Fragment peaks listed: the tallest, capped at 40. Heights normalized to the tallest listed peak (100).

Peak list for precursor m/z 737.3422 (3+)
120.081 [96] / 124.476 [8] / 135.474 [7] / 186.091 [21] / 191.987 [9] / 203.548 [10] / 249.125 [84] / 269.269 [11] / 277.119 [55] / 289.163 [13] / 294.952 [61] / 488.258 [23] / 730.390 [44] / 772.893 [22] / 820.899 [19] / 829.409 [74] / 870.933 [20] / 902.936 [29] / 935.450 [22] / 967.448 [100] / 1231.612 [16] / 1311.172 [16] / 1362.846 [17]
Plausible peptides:
#1 FEEM[Oxidation]NAELEENKELAQNR, 0.90
PTMs: oxidation on M4
Formula: C91H144N26O36S
Monoisotopic mass: 2208.9957 Da
Error: +4.1 ppm
Bonds covered: 6 of 17
Source protein: E3 ubiquitin-protein ligase BRE1A (RNF20, Q5VTR2)
Protein's organism: Homo sapiens
Precursor neutral mass: 2209.005 Da
Order not shown by the fragments: F1-E2, N5-K12, E13-L14, A15-Q16, N17-R18
Explained peaks: imm. F (120.081), a2 (249.125), b2 (277.119), y2 (289.163), y4 (488.258), y6 (730.390), y14-NH3++ (820.899), y14++ (829.409), y15-CH4SO++ (870.933), y15++ (902.936), y16-CH4SO++ (935.450), y16++ (967.448)

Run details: The sample is from Homo sapiens. Protein cleavage by trypsin. Which fragmentation method? HCD.